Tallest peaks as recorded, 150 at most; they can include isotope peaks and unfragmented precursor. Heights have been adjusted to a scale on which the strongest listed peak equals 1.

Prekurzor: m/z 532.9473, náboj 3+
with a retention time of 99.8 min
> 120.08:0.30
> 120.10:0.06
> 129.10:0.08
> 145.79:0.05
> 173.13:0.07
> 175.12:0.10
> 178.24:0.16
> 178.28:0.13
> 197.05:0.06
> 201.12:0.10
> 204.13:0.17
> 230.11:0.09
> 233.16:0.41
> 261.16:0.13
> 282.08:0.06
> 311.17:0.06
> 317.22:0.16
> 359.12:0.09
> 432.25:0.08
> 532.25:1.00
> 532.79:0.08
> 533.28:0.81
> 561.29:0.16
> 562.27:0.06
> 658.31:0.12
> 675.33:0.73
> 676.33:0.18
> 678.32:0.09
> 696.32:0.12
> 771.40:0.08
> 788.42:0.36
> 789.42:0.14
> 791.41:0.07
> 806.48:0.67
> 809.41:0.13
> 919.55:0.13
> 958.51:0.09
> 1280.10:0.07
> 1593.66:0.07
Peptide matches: {"VTQYFGLLNEDLGK": "very strong, 99%"}
Precursor mass error: +0.3 ppm
Matched intensity: 46%
Cleavages seen: 9 of 13
Neutral mass: 1595.820 Da
Residues the ladder does not order: V1-T2, Q3-F5, G13-K14
Peak annotations:
* 204.13 = y2 +GK
* 317.22 = y3 +L
* 432.25 = y4 +D
* 561.29 = y5 +E
* 675.33 = y6 +N
* 788.42 = y7 +L
* 958.51 = y9 +GL
* 201.12 = b2 +VT
* 696.32 = b6
* 809.41 = b7 +L
* 129.10 = y1-H2O
* 658.31 = y6-NH3
* 771.40 = y7-NH3
* 311.17 = b3-H2O
* 678.32 = b6-H2O
* 791.41 = b7-H2O
* 173.13 = a2
* 230.11 = int. TQ
* 359.12 = int. NED
* 120.08 = F immonium
* 676.33 = y6 isotope
* 789.42 = y7 isotope

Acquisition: The protease here was trypsin. Fragmentation = HCD.